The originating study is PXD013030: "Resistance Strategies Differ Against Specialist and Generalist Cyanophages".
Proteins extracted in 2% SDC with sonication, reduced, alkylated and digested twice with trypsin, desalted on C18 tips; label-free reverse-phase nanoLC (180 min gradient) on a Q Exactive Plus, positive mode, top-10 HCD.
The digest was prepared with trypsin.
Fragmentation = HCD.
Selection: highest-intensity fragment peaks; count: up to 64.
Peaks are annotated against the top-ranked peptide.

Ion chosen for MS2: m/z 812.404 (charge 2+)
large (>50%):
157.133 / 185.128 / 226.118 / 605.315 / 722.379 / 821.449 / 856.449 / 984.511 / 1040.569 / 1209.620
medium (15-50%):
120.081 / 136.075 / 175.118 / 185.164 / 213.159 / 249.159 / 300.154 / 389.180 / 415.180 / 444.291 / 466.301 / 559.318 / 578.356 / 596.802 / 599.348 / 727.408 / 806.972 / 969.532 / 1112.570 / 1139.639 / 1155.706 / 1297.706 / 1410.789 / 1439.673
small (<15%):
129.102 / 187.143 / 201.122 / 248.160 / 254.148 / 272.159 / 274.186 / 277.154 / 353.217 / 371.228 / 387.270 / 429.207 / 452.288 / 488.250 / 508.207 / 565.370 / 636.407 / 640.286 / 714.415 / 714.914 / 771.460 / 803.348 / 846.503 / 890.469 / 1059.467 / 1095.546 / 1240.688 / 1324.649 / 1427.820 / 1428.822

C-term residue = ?
Arginine, written R.

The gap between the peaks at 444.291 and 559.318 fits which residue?
The spacing of 115.027 matches aspartate (D), whose residue mass is 115.027.

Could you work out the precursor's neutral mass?
With 1.00728 as the proton mass, (m/z − 1.00728) × 2 = 1622.793 Da.

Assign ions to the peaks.
* 175.118 = y(1)
* 274.186 = y(2)
* 444.291 = y(4)
* 559.318 = y(5)
* 722.379 = y(6)
* 821.449 = y(7)
* 984.511 = y(8)
* 1112.570 = y(9)
* 1209.620 = y(10)
* 605.315 = y(10)++
* 1324.649 = y(11)
* 1439.673 = y(12)
* 185.128 = b(2)
* 300.154 = b(3)
* 415.180 = b(4)
* 640.286 = b(6)
* 803.348 = b(7)
* 1095.546 = y(9)-NH3
* 596.802 = y(10)-NH3++
* 157.133 = a(2)
* 272.159 = a(3)
* 226.118 = int(PQ)
* 389.180 = int(PQY)
* 488.250 = int(PQYV)
* 136.075 = immonium Y

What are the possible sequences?
AIDDPQYVYDAVVR (0.99)
Likely co-fragmented peptide: VILGTVAIEQPDLVR/2 at m/z 811.98, with b(2) 213.159, y(3) 387.270, y(5) 599.348, y(6) 727.408, y(7) 856.449, y(8) 969.532, y(9) 1040.569, y(10) 1139.639, y(11) 1240.688, y(12) 1297.706, y(13) 1410.789